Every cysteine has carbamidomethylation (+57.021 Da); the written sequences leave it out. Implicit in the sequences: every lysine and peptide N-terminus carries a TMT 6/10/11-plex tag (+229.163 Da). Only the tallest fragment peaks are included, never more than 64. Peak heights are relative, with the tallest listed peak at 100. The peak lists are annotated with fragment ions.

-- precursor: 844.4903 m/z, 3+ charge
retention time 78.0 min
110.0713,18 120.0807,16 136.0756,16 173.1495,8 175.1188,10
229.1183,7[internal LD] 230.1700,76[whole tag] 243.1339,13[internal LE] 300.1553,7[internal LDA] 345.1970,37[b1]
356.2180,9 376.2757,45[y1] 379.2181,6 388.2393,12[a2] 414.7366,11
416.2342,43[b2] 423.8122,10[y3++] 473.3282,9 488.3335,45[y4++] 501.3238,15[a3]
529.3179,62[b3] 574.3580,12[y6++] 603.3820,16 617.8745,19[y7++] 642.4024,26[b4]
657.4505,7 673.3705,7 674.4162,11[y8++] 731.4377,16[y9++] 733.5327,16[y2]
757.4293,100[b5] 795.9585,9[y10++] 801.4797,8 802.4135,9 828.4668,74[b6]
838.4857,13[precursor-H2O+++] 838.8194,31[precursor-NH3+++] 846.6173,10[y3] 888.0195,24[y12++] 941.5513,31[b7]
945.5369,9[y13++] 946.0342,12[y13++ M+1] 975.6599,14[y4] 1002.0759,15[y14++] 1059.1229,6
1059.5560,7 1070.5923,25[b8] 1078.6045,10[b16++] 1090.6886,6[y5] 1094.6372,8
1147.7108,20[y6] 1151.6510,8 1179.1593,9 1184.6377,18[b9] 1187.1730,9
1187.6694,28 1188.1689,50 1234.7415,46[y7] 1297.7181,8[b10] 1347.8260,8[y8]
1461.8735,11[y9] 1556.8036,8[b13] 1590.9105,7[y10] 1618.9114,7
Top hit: DAILDALENLSGDELKK
Match confidence: near certain
Mods: only the fixed ones | Chemical formula: C103[13C]12H194N23[15N]3O36 | Calculated monoisotopic mass: 2530.4463 Da | Share of listed intensity explained: 78% | Cleavages seen: 16 of 16 | Source protein: Apoptosis-associated speck-like protein containing a CARD (Pycard, Q9EPB4) | Position in protein: 6-22 | Observed mass: 2530.449 Da

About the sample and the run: Derived from Mus musculus. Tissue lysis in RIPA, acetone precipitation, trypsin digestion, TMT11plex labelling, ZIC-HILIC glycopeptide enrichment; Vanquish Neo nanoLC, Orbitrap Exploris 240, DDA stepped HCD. Conditions of this sample: strain: C57BL/6N; sex: male and female mixed in TMT set. Peptides were generated by digestion with trypsin. Instrument: Orbitrap Exploris 240 (fragmentation by HCD).